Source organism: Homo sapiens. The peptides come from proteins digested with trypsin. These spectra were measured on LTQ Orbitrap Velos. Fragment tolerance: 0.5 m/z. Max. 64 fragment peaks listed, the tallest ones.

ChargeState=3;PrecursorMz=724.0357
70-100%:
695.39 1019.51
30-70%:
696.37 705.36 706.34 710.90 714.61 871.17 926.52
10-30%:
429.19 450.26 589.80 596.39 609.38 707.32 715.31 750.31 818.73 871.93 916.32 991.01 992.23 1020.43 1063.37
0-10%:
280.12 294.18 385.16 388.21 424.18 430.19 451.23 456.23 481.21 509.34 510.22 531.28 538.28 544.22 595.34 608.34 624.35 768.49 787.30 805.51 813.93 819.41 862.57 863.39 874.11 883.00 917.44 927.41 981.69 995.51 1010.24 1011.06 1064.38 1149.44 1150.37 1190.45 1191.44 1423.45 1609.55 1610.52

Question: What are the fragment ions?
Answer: b4-H2O = 388.21, y3 = 429.19, y3 13C = 430.19, y4 = 544.22, y9 2+ = 589.80, y11 2+ = 710.90, b7 = 750.31, y12 2+ = 768.49, b14 2+ = 813.93, y13 2+ = 818.73, b15-H2O 2+ = 862.57, b15 2+ = 871.17, y14 2+ = 883.00, y15 2+ = 926.52, y16 2+ = 991.01, b17 2+ = 995.51, y17 2+ = 1019.51

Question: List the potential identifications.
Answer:
1. K(+4)GESQTDIEITR(+6)EEDFTR(+6) [99%]

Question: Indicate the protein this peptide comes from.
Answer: T-complex protein 1 subunit gamma (CCT3, P49368), residues 249 to 266.